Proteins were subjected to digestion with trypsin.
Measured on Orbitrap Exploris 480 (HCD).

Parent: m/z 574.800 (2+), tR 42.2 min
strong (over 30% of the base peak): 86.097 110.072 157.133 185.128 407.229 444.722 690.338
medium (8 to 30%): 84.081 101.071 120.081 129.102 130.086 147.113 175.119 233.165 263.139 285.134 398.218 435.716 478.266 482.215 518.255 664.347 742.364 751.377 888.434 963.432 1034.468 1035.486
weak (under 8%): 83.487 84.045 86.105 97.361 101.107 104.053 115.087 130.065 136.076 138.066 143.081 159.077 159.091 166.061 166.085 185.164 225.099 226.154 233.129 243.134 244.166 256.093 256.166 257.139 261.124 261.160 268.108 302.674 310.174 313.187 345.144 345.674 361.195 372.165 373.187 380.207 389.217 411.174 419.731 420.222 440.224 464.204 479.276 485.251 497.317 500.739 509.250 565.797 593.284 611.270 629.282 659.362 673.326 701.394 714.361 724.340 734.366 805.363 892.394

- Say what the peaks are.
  {"y1+": 147.113, "y2+": 310.174, "y3+": 407.229, "y4+": 478.266, "y5+": 664.347, "y6+": 751.377, "y7+": 888.434, "y7++": 444.722, "y8++": 518.255, "b2+": 261.160, "b3+": 398.218, "b4+": 485.251, "b6+": 742.364, "y1-H2O+": 129.102, "y1-NH3+": 130.086, "y3-H2O+": 389.217, "y7-H2O++": 435.716, "y8-H2O++": 509.250, "b3-H2O+": 380.207, "a2+": 233.165, "parent-H2O++": 565.797, "internal HS": 225.099, "internal PY-CO": 233.129, "internal FH-CO": 257.139, "internal PY": 261.124, "internal FH": 285.134, "internal FHS": 372.165, "internal HSW": 411.174, "internal HSWA": 482.215, "imm K-NH3": 84.081, "imm L/I": 86.097, "imm K": 101.107, "imm H": 110.072, "imm F": 120.081, "imm Y": 136.076, "imm W": 159.091}

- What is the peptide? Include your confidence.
  IFHSWAPYK
Match confidence: very strong
Probably mixed in: IAASDPTMWR [z=2] - y1+ 175.119, b2+ 185.128, b3+ 256.166, y4+ 593.284, y5+ 690.338, y6+ 805.363, y7+ 892.394, y8+ 963.432, y9+ 1034.468